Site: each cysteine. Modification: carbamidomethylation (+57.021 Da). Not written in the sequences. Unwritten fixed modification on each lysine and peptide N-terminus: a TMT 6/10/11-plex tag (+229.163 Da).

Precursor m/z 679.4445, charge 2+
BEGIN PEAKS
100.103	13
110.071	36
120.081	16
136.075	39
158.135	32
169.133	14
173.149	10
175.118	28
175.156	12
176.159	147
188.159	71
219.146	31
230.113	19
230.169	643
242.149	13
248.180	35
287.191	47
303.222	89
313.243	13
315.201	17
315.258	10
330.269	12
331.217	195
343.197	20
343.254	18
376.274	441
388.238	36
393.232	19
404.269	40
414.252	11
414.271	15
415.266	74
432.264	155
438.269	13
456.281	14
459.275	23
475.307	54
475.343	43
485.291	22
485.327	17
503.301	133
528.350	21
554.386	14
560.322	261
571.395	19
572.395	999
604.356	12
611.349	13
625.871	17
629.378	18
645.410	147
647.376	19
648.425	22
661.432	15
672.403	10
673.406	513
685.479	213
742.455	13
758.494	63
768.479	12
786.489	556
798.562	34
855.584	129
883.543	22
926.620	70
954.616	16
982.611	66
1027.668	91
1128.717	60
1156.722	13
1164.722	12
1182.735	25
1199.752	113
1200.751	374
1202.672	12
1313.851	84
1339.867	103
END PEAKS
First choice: TTAGLLPVK (0.99)
Modified residues: only the fixed ones | Molecular formula: C57[13C]8H114N12[15N]2O16 | Monoisotopic mass: 1356.8746 Da | Mass error: -0.1 ppm | Taxon: Nematostella vectensis | Measured neutral mass: 1356.874 Da | Residues whose order the peaks leave open: none
Fragment assignments:
int. TAG: 230.113
tag ion: 230.169
int. AGL: 242.149
a1+: 303.222
b1+: 331.217
int. TAGL: 343.197
y1+: 376.274
a2+: 404.269
b2-H2O+: 414.252
b2+: 432.264
a3+: 475.307
y2+: 475.343
b3-H2O+: 485.291
b3+: 503.301
y3-H2O+: 554.386
b4+: 560.322
y3+: 572.395
a5+: 645.410
b5+: 673.406
y4+: 685.479
a6+: 758.494
b6-H2O+: 768.479
b6+: 786.489
y5+: 798.562
y6+: 855.584
b7+: 883.543
y7+: 926.620
a8+: 954.616
b8+: 982.611
y8+: 1027.668

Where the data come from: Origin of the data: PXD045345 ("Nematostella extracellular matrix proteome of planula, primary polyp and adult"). The sample analysed here came from Nematostella vectensis. Sample conditions: material: decellularized mesoglea (extracellular matrix). For digestion, trypsin was used. Recorded on Q Exactive.